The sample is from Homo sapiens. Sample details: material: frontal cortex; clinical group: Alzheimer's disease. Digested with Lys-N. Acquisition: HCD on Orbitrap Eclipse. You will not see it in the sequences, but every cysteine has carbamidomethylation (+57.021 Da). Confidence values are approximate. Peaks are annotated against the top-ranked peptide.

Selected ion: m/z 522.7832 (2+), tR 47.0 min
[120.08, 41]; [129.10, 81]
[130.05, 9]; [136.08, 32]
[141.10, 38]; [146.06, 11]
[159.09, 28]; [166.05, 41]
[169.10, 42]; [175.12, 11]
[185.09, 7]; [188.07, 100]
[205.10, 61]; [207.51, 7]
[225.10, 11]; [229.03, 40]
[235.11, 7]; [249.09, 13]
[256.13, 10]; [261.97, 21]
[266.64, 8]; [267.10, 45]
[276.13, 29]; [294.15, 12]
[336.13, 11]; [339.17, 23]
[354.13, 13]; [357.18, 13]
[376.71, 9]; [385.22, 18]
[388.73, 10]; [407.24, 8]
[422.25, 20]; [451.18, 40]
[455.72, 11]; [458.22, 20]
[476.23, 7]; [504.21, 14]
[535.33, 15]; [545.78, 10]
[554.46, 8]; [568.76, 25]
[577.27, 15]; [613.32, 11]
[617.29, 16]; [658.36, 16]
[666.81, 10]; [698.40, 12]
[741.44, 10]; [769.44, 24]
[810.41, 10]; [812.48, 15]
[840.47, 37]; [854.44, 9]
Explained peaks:
- y1 +W, 205.10
- y2 +A, 276.13
- b4, 422.25
- b5 +L, 535.33
- b6 +Y, 698.40
- b7 +A, 769.44
- b7^2+, 385.22
- b8 +A, 840.47
- b7-NH3^2+, 376.71
- a7, 741.44
- a8, 812.48
- internal VGHL, 407.24
- immonium Y, 136.08
- immonium W, 159.09
Ranked matches: {"KVGHLYAAW": 0.99}
Mods: none
Formula: C51H73N13O11
Calculated mass: 1043.5553 Da
Precursor mass error: -3.3 ppm
Explained intensity: 27%
Backbone bonds with an ion: 5 of 8
Stretches of unproven order: K1-H4